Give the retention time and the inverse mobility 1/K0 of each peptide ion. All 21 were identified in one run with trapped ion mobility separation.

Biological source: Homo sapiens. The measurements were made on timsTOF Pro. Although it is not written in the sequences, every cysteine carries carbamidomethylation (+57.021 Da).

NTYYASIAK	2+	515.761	32.1	0.850
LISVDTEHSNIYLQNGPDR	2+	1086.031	53.1	1.193
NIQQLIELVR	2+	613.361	81.2	0.927
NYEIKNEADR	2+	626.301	19.9	0.925
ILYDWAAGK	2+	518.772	52.6	0.851
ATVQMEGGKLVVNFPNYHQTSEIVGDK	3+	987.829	66.2	1.089
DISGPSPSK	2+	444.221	19.6	0.774
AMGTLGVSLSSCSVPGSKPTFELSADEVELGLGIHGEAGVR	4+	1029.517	88.0	1.095
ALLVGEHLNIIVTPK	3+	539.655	68.1	0.879
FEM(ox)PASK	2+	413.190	16.2	0.775
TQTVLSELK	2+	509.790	43.2	0.867
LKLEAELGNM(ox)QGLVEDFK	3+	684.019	67.5	0.919
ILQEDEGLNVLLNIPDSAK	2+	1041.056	89.4	1.190
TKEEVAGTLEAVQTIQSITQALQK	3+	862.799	94.7	0.982
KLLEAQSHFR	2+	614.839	23.8	0.932
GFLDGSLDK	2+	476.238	51.0	0.815
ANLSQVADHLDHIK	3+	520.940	45.3	0.805
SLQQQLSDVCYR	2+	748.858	49.6	1.008
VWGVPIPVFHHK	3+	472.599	61.6	0.827
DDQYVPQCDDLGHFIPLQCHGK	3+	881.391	66.6	0.970
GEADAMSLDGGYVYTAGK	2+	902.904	57.5	1.094